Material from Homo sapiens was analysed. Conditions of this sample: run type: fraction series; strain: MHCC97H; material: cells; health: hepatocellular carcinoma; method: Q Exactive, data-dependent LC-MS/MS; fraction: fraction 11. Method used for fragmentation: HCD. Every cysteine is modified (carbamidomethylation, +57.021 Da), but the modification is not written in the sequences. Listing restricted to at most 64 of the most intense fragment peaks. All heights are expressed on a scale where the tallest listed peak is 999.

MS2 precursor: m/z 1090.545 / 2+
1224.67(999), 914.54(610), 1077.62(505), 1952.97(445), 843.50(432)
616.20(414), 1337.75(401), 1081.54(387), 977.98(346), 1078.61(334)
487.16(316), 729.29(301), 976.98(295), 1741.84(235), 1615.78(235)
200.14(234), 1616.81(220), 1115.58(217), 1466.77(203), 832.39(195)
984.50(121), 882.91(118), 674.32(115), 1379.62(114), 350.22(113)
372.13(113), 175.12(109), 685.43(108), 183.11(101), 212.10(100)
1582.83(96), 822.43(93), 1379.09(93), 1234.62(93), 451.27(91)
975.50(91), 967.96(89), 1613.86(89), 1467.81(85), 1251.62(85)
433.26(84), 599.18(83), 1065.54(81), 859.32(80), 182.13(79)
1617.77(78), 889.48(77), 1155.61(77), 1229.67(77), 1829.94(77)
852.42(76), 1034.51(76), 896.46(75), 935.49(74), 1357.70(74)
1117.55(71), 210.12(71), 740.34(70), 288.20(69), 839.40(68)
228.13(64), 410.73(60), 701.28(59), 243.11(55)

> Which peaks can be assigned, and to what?
y1 = 175.12, a2 = 200.14, b2-H2O = 210.12, int PN = 212.10, b2 = 228.13, y2 = 288.20, int PNC = 372.13, int PNCD = 487.16, int PNCDE = 616.20, y6 = 685.43, int PNCDEI = 729.29, y8 = 843.50, y9 = 914.54, y17-H2O++ = 967.96, y17++ = 976.98, y10 = 1077.62, p-H2O++ = 1081.54, y11 = 1224.67, y12 = 1337.75, y13 = 1466.77, y15 = 1741.84, y17 = 1952.97

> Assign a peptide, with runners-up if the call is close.
QVPNCDEIFYAGTGNLLLR (99%)